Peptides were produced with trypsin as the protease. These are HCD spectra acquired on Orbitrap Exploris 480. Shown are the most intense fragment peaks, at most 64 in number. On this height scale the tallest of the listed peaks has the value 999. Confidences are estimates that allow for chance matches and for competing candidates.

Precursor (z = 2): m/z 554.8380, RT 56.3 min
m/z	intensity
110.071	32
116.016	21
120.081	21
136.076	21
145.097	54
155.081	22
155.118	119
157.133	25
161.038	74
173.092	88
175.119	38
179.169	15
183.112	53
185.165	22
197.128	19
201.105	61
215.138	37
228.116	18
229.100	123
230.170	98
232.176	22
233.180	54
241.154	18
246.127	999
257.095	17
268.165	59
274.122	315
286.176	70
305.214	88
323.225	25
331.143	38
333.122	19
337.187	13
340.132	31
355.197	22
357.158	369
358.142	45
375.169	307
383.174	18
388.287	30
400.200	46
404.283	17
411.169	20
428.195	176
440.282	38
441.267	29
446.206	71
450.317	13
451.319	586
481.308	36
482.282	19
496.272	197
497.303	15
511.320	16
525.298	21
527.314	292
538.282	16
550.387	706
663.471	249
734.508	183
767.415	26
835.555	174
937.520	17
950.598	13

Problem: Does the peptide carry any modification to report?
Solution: Yes, as follows: carbamidomethylation on C1 and a TMTpro tag on K7.

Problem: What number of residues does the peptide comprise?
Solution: Residue count: 7.

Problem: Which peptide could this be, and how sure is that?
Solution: {"C[Carbamidomethyl]LTAIVK[TMTpro]": "98%"}

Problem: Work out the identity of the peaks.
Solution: 451.32 y1 +K[TMTpro], 550.39 y2 +V, 663.47 y3 +I, 734.51 y4 +A, 835.56 y5 +T, 274.12 b2 +C[Carbamidomethyl]L, 375.17 b3 +T, 446.21 b4 +A, 357.16 b3-H2O, 428.20 b4-H2O, 246.13 a2, 145.10 int(TA-CO), 155.08 int(TA-H2O), 173.09 int(TA), 197.13 int(LT-H2O), 215.14 int(LT), 268.17 int(LTA-H2O), 286.18 int(LTA), 305.21 tag ion

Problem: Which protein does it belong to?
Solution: Annexin A1 (ANXA1, P04083), residues 263 to 269.

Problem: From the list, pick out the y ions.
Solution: y1, y2, y3, y4 and y5.

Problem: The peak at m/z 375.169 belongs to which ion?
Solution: At m/z 375.169: b3, corresponding to the first 3 residues (CLT), charge 1+.